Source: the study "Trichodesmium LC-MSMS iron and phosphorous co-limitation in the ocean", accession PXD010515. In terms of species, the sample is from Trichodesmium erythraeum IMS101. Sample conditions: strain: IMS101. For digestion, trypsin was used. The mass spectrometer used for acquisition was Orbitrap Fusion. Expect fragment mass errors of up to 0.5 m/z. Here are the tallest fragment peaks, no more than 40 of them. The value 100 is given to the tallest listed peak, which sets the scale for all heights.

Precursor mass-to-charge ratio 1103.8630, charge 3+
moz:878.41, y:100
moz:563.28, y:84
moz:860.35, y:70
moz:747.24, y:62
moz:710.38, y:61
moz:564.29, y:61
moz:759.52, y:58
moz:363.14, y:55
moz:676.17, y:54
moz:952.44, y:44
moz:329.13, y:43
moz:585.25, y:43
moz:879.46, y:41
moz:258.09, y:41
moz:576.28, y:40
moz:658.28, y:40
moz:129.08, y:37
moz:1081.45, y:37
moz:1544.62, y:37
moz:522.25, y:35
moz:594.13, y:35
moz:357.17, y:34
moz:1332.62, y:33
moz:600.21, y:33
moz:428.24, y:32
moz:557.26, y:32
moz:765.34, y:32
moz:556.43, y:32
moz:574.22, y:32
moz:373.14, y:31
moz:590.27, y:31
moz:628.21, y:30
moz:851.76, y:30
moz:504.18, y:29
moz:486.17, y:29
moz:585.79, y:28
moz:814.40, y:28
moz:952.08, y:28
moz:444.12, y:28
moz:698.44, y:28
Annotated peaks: y3+ = 363.14, y5+ = 563.28, y6+ = 710.38, y8+ = 952.44, y9+ = 1081.45, b5+ = 522.25, b8+ = 765.34, b9+ = 878.41, y1-H2O+ = 129.08, y4-H2O+ = 444.12, b4-H2O+ = 357.17, b5-H2O+ = 504.18, b9-H2O+ = 860.35, b9+ 13C = 879.46
Matches: {"ATTTM(ox)ATAIYAGAEAVQVFSDIEELM(ox)TVSEK": "90%"}
Modifications: oxidation on M5 and oxidation on M26
Calculated mass: 3308.5680 Da
Intensity explained: 41%
Cleavages seen: 8 of 30
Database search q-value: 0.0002
Protein's organism: Trichodesmium erythraeum
Measured neutral mass: 3308.567 Da
Residues whose order the peaks leave open: A1-M5, A6-A8, Y10-I22, E24-L25, T27-V28, S29-K31